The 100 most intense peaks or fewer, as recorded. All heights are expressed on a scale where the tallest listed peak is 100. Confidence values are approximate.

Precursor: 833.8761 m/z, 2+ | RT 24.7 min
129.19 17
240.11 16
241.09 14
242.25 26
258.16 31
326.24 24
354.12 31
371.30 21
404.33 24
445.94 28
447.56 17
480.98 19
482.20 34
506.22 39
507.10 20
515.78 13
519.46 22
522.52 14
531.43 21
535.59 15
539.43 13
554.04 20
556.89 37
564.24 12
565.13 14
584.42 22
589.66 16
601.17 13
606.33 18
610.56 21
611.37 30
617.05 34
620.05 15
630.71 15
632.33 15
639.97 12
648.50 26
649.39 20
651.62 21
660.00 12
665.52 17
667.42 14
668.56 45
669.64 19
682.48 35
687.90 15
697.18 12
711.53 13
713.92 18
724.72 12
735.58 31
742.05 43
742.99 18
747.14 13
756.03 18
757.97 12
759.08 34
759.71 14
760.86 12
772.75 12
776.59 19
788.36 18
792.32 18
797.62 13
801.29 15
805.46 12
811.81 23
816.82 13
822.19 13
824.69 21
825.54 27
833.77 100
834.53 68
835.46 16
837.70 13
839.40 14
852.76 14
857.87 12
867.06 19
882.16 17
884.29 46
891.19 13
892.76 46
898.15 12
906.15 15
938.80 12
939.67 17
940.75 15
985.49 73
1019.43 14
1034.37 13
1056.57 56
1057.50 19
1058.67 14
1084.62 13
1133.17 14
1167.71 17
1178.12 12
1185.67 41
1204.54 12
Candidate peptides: {"[Gln->pyro-Glu]-QEIQEATSDYDKEK": "99%"}
Mods: cyclisation to pyroglutamate on the N-terminus
Elemental formula: C70H107N17O30
Calculated mass: 1665.7370 Da
Error: +0.4 ppm
Bonds covered: 9 of 13
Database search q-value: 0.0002
Source protein: Chaperonin GroEL (groEL, P25750)
Position in protein: 351-364
Stretches of unproven order: Q1-E2, D9-Y10, K12-K14
Ions assigned: y1-18 = 129.19, a3 = 326.24, b3 = 354.12, y3 = 404.33, b4 = 482.20, y4 = 519.46, b5 = 611.37, y5 or b6 = 682.48, y12^2+ = 713.92, y6 = 797.62, y7 = 884.29, y8 = 985.49, y9 = 1056.57, y9 isotope = 1057.50, y10 = 1185.67

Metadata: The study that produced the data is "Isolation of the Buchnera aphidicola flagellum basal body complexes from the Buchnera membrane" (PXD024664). Taxon: Buchnera aphidicola str. APS (Acyrthosiphon pisum). Sample conditions: strain: APS (symbiont of Acyrthosiphon pisum); material: Buchnera cells isolated from pea aphids; host: Acyrthosiphon pisum line LSR1, 4th instar. Proteolysis: trypsin. Spectra were acquired on Orbitrap Fusion. The fragment scans are low resolution (about ±0.5 m/z).